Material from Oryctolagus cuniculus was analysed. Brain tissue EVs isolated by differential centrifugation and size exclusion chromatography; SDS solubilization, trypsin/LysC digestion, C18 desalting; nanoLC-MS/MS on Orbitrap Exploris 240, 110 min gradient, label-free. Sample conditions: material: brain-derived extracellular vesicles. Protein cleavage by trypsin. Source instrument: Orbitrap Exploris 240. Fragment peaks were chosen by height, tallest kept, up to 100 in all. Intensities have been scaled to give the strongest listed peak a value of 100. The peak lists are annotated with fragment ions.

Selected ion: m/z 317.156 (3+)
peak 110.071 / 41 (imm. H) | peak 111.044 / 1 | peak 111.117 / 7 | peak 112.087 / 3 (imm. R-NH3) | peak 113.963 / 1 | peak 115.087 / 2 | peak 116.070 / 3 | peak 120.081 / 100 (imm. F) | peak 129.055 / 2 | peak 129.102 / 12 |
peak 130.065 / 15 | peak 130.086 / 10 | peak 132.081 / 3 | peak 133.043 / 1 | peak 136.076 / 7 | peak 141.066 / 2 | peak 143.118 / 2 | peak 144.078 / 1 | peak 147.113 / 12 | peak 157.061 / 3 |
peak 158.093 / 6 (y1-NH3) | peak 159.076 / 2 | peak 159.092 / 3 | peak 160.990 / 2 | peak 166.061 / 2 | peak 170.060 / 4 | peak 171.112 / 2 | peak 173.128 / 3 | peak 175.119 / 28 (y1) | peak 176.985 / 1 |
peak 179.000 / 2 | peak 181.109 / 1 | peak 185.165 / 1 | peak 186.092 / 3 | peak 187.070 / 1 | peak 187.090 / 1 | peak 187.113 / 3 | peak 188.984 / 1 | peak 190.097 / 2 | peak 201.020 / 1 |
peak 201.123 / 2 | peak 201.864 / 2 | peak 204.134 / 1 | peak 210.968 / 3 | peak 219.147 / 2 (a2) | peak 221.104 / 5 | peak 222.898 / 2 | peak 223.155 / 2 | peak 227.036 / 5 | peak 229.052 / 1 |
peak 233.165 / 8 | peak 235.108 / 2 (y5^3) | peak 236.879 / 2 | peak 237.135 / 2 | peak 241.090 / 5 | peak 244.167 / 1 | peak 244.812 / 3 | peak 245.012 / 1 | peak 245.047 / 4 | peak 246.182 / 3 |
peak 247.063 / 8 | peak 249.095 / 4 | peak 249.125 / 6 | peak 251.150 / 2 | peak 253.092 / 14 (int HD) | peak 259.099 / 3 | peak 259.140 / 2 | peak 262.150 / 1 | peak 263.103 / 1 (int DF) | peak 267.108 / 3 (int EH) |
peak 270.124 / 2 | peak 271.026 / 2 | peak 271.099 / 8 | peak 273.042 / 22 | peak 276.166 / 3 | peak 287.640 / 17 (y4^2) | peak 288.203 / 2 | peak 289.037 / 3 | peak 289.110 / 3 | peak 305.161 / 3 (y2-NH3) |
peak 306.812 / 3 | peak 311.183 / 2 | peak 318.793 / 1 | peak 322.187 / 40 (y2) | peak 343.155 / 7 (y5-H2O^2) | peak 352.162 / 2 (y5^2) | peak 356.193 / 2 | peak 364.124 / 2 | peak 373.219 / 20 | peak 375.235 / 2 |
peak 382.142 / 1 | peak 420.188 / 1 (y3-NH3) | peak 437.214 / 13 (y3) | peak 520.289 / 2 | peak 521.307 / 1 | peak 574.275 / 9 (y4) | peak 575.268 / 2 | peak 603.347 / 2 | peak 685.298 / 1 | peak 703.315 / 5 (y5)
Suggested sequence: VFEHDFR (confident)
Modifications: none
Monoisotopic mass: 948.4454 Da
Bonds covered: 5 of 6
Observed mass: 948.446 Da